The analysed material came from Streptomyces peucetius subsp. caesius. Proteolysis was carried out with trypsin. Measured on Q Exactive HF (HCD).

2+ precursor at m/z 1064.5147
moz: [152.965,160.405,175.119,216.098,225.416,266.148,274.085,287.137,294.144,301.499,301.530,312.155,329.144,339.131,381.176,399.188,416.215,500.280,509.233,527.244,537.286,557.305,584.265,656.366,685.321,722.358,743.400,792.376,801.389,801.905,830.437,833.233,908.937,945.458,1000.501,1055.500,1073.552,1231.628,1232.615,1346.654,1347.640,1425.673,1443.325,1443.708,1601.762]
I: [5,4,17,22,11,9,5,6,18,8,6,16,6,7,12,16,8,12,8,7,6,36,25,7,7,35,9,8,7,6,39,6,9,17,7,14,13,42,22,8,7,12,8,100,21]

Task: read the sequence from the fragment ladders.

Precursor m/z 1064.5147, charge 2+, neutral mass 2127.015 Da.

From a start of water plus a proton (19.018), the y ions read from the C-terminal end:
y1 175.119: +156.101 = R
y ion 500.280: +325.161 = a gap, not read here
y ion 557.305: +57.025 = G
y ion 656.366: +99.061 = V
y ion 743.400: +87.034 = S
y ion 830.437: +87.037 = S
y ion 945.458: +115.021 = D
y ion 1073.552: +128.094 = K
y ion 1231.628: +158.076 = perhaps A + S, or G + T (order unknown)
y ion 1346.654: +115.026 = D
y ion 1443.708: +97.054 = P
y ion 1601.762: +158.054 = perhaps A + S, or G + T (order unknown)
How far from the last y ion to MH+? 526.26 = a gap, not read here

b ladder from the N-terminus, baseline proton = 1.007:
b ion 312.155: +311.148 = a gap, not read here
b ion 399.188: +87.033 = S
b ion 527.244: +128.056 = Q
b ion 584.265: +57.021 = G
b ion 685.321: +101.056 = T

Together the steps give (311.148 Da)SQGTPD(158.076 Da)KDSSVG(325.161 Da)R, with each open stretch written as its mass.

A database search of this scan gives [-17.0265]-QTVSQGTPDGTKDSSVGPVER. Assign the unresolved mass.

311.148: [-17.0265]-QTV, 311.148 by calculation
158.076: GT, 158.069 by calculation
325.161: PVE, 325.164 by calculation
Total: 2127.008 Da calculated, 2127.015 Da from the precursor.

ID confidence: almost certain
Interpreted peaks: 175.119 is y1, 216.098 is internal SQ, 287.137 is y2-17, 294.144 is b3-18, 312.155 is b3, 381.176 is b4-18, 399.188 is b4, 416.215 is internal TVSQ, 500.280 is y4, 509.233 is b5-18, 527.244 is b5, 537.286 is y10^2, 557.305 is y5, 584.265 is b6, 656.366 is y6, 685.321 is b7, 722.358 is y14^2, 743.400 is y7, 792.376 is y16-18^2, 801.389 is y16^2, 830.437 is y8, 908.937 is y18^2, 945.458 is y9, 1055.500 is parent-18^2, 1073.552 is y10, 1231.628 is y12, 1346.654 is y13, 1425.673 is y14-18, 1443.708 is y14, 1601.762 is y16